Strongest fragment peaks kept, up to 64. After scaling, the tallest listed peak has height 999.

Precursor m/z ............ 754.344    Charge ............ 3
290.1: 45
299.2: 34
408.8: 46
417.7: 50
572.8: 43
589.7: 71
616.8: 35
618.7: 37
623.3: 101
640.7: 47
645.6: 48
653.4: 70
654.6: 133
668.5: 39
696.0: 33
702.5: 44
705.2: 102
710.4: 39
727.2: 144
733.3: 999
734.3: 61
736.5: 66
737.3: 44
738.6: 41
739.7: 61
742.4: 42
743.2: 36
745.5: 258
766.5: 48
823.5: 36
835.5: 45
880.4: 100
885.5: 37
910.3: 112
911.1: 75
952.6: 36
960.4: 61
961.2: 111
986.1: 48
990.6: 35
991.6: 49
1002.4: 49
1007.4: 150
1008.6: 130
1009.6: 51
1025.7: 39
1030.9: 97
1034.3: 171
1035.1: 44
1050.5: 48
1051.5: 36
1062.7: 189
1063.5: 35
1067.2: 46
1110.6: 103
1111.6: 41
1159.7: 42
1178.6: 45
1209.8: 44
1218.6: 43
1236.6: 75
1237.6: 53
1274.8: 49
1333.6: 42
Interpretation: HGM(ox)TPIIC(cam)VGETDEERESGK
Chance of being right: 99%
Modified residues: oxidation on M3 and carbamidomethylation on C8; Chemical formula: C91H149N27O36S2; Calculated monoisotopic mass: 2260.0100 Da; Intensity explained: 22%; Neutral mass: 2260.010 Da; Order not shown by the fragments: M3-T4, P5-I6, G10-E11, T12-E17, S18-K20
Annotation: [(653.4, "b6"), (668.5, "y12^2"), (705.2, "y6 or b13-H2O^2"), (766.5, "b7"), (910.3, "y16^2"), (986.1, "b17^2"), (1007.4, "b9-H2O"), (1034.3, "y18^2"), (1050.5, "y9"), (1051.5, "y9+i"), (1062.7, "y19^2"), (1236.6, "y11"), (1237.6, "y11+i")]

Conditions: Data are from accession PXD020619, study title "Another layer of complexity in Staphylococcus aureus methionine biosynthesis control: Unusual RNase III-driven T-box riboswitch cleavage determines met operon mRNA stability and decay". The sample was sourced from Staphylococcus aureus subsp. aureus str. Newman. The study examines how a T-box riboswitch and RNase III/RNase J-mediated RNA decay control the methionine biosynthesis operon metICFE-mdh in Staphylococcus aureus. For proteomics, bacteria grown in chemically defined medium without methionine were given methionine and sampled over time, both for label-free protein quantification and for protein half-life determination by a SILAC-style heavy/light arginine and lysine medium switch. Experimental condition: strain: Newman; material: cells; medium: chemically defined medium without methionine; treatment: methionine addition after methionine deprivation; dose: 10 mM methionine; time: 240 min after methionine addition; method: Orbitrap Elite, label-free. Protease for the digest: trypsin. Fragmentation method: CID. Fragment masses are of low resolution, good to about 0.5 m/z.